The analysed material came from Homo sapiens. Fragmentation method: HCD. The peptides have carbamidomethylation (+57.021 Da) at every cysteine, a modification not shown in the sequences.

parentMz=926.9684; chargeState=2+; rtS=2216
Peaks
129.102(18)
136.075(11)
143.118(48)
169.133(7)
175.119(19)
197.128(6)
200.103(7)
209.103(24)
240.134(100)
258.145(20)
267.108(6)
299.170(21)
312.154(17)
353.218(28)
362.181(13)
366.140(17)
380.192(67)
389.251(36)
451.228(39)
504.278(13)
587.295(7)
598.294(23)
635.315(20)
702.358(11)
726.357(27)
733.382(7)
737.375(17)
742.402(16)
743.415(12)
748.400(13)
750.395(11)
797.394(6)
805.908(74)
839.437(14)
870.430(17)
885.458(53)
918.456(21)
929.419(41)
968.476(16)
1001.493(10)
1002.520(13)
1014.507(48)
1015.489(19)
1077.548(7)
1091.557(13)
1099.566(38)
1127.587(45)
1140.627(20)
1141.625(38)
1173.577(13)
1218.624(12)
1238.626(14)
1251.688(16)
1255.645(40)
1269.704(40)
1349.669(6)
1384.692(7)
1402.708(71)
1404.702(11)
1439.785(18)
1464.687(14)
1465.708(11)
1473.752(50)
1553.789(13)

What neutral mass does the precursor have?
1851.922 Da, obtained as 2 × (m/z − 1.00728).

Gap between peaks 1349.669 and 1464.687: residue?
Between the peaks lies a gap of 115.018, matching aspartate (D), for which the residue mass is 115.027.

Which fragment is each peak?
805.908: y13++
1402.708: y11
380.192: b3
885.458: y7
1473.752: y12
1014.507: y8
1127.587: y9
1255.645: y10
451.228: b4
389.251: y3
726.357: b6
209.103: internal-HA
598.294: b5
918.456: precursor-NH3++
635.315: y5
175.119: y1
737.375: y12++
870.430: y14++
968.476: b8
1238.626: y10-NH3
1464.687: b12
839.437: b7
362.181: b3-H2O
504.278: y4
748.400: y6
1218.624: b10
1384.692: y11-H2O
797.394: y13-NH3++
267.108: internal-EH
1349.669: b11

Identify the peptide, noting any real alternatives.
* LEHAFQLEHIMDLTR | 99%

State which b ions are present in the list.
b3, b4, b5, b6, b7, b8, b10, b11 and b12.

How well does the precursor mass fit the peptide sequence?
Against the calculated m/z of 926.9724, the error is -4.3 ppm.

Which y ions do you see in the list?
y1, y3, y4, y5, y6, y7, y8, y9, y10, y11, y12, y13 and y14.

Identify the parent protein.
Cytoplasmic dynein 1 heavy chain 1 (DYNC1H1, Q14204), residues 2437 to 2451.